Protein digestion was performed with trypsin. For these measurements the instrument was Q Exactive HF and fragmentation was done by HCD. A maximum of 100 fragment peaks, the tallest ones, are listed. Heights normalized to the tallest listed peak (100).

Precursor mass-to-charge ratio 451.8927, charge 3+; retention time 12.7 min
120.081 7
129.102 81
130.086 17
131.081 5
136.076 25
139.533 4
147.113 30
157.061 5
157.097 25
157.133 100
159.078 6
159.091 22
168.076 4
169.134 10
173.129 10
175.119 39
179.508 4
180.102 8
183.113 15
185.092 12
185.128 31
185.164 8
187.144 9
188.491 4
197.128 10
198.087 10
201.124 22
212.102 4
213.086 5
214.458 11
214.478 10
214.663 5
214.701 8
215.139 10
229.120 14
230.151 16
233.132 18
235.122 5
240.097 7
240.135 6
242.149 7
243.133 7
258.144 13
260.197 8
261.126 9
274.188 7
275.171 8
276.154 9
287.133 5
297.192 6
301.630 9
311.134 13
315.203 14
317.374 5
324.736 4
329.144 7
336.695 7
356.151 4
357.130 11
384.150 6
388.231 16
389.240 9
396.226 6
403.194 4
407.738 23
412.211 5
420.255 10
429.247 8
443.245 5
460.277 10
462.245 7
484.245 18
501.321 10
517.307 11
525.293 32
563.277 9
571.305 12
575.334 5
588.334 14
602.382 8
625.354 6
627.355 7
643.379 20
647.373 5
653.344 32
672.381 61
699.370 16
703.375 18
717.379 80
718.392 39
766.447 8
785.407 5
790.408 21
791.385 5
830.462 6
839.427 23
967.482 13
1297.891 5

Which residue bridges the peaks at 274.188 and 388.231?
Gap of 114.043 observed, consistent with residue mass 114.043 for asparagine (N).

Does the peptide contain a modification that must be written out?
None.

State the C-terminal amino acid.
That is arginine (R).

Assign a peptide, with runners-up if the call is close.
- LDGTGAWQHNVR (confidence 99%)

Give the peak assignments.
159.091: immonium W, 175.119: y1, 201.124: a2, 229.120: b2, 258.144: a3, 274.188: y2, 388.231: y3, 484.245: y8++, 525.293: y4, 563.277: y10++, 653.344: y5, 839.427: y6, 967.482: y8
Probably mixed in: ALEQALEK, charge 2, m/z 451.25; its peaks: 147.113: y1, 185.128: b2, 276.154: y2, 389.240: y3, 460.277: y4, 588.334: y5, 717.379: y6, 830.462: y7